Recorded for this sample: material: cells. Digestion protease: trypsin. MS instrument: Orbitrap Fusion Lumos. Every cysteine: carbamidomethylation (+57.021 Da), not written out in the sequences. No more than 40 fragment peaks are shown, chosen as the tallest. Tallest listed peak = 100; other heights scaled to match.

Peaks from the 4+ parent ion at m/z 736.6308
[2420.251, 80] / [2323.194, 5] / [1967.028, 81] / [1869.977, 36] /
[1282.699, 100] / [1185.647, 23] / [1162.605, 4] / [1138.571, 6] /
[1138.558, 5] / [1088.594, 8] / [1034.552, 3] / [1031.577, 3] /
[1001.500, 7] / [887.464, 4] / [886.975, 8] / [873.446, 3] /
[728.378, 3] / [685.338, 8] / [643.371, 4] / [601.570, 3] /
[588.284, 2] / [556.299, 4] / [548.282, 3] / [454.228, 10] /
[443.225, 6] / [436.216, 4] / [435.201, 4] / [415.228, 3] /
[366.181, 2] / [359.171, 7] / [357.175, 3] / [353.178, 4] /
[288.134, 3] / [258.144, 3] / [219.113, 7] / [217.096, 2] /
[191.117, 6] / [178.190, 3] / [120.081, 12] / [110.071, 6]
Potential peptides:
* AFFSAPPSATPPPQQHPPGPGPHLQNLR (prob. 90%)
Mods: none | Elemental formula: C135H199N39O36 | Bonds covered: 12 of 27 | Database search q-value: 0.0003
Interpreted peaks: immonium H at 110.071, immonium F at 120.081, a2 at 191.117, b2 at 219.113, internal SAPP at 353.178, internal PSAT at 357.175, b3 at 366.181, b4-18 at 435.201, internal PPSAT at 454.228, internal PPPQQ at 548.282, internal PPQQH at 588.284, internal PPPQQH at 685.338, y16(2+) at 886.975, y9 at 1031.577, y19(2+) at 1034.552, y10 at 1088.594, y11 at 1185.647, y12 at 1282.699, y17 at 1869.977, y18 at 1967.028, y22 at 2323.194, y23 at 2420.251